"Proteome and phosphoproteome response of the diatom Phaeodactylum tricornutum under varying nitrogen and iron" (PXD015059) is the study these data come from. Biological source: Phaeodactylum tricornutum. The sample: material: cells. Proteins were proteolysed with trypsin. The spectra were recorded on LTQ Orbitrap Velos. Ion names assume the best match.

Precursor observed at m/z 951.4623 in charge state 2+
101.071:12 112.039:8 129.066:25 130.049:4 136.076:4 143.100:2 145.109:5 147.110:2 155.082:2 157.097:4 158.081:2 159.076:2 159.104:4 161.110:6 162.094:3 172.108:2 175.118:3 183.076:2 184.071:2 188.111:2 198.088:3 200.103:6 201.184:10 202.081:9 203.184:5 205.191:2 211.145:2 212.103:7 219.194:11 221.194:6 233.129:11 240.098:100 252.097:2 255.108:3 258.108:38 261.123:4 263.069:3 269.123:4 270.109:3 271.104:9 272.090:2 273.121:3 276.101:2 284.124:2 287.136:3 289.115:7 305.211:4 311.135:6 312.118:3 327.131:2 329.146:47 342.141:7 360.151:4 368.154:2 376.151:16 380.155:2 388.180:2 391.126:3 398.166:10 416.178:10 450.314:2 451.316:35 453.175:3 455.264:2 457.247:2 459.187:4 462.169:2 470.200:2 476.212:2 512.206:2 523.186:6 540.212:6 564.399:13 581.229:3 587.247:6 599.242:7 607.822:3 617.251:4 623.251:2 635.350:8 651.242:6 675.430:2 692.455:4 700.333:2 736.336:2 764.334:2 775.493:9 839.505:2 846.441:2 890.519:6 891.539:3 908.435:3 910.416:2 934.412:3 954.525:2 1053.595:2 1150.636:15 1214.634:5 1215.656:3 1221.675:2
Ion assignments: 101.071 -> immonium Q, 130.049 -> b(1), 136.076 -> immonium Y, 159.076 -> int(AS), 172.108 -> int(QA-CO), 184.071 -> int(SN-H2O), 200.103 -> int(QA), 202.081 -> int(SN), 233.129 -> int(PY-CO), 240.098 -> b(2)-H2O, 255.108 -> int(ASN-H2O), 258.108 -> b(2), 261.123 -> int(PY), 263.069 -> int(DM(+15.99)), 269.123 -> int(QAS-H2O), 271.104 -> int(SNS-H2O), 273.121 -> int(ASN), 276.101 -> int(M(+15.99)Q), 287.136 -> int(QAS), 289.115 -> int(SNS), 305.211 -> whole tag, 311.135 -> b(3)-H2O, 312.118 -> b(3)-NH3, 329.146 -> b(3), 360.151 -> int(ASNS), 376.151 -> int(PYD), 388.180 -> a(4), 391.126 -> int(DM(+15.99)Q), 398.166 -> b(4)-H2O, 416.178 -> b(4), 451.316 -> y(1), 512.206 -> b(5)-H2O, 523.186 -> int(PYDM(+15.99)), 564.399 -> y(2), 599.242 -> b(6)-H2O, 607.822 -> y(7)++, 617.251 -> b(6), 651.242 -> int(PYDM(+15.99)Q), 675.430 -> y(3)-NH3, 692.455 -> y(3), 775.493 -> y(4)-CH4SO, 839.505 -> y(4), 890.519 -> y(5)-CH4SO, 954.525 -> y(5), 1150.636 -> y(7)-CH4SO, 1214.634 -> y(7), 1221.675 -> y(8)-CH4SO
Likeliest peptide: (+42.01)-SQASNSAPYDM(+15.99)QIK(+304.21) - 0.99
Mass error: -2.3 ppm
Share of listed intensity explained: 69%
Bond coverage: 11 of 13
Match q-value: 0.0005
Protein match: Ras-related protein Rab-1 (PTTT1_LOCUS31485, A0A8J9SAD2)
Location: 2-15